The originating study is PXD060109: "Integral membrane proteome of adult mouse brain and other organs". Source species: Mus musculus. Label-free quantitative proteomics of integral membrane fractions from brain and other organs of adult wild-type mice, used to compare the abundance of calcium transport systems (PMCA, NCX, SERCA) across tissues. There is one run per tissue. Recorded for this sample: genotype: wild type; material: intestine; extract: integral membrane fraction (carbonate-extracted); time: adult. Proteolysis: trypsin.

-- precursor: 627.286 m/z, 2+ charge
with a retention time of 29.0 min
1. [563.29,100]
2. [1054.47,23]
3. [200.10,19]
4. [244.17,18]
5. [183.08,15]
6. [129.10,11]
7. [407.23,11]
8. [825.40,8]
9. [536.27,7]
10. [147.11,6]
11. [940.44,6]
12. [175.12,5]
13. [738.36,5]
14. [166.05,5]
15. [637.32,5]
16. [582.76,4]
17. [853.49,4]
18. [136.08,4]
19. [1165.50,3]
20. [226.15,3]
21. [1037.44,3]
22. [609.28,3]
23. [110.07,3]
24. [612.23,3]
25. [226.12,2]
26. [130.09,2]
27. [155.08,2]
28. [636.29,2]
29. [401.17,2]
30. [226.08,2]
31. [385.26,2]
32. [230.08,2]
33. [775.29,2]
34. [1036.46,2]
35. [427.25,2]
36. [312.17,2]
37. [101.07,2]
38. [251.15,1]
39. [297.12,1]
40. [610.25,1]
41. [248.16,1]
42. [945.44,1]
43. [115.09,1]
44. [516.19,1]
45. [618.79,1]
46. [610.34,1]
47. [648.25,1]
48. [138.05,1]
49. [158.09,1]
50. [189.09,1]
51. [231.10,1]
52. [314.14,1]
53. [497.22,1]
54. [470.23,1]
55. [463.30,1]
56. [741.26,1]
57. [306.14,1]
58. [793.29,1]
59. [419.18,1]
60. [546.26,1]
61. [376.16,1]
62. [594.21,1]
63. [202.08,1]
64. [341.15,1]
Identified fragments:
147.11: y1 +K
244.17: y2 +P
407.23: y3 +Y
536.27: y4 +E
637.32: y5 +T
738.36: y6 +T
825.40: y7 +S
1054.47: y9 +ND
200.10: b2 +AQ
314.14: b3 +N
129.10: y1-H2O
130.09: y1-NH3
226.15: y2-H2O
1036.46: y9-H2O
1037.44: y9-NH3
1165.50: y10-NH3
582.76: y10-H2O++
183.08: b2-NH3
297.12: b3-NH3
189.09: internal ST
202.08: internal ND-CO
230.08: internal ND
231.10: internal TE
419.18: internal STTE
101.07: Q immonium
136.08: Y immonium
Proposed sequence: AQNDSTTEYPK
Probability: 0.99
PTMs: none; Molecular formula: C52H80N14O22; Calculated mass: 1252.5572 Da; Explained intensity: 48%; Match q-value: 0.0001; Protein match: UDP-N-acetylglucosamine transferase subunit ALG14 (Alg14, Q9D081); Species: Mus musculus; Measured neutral mass: 1252.557 Da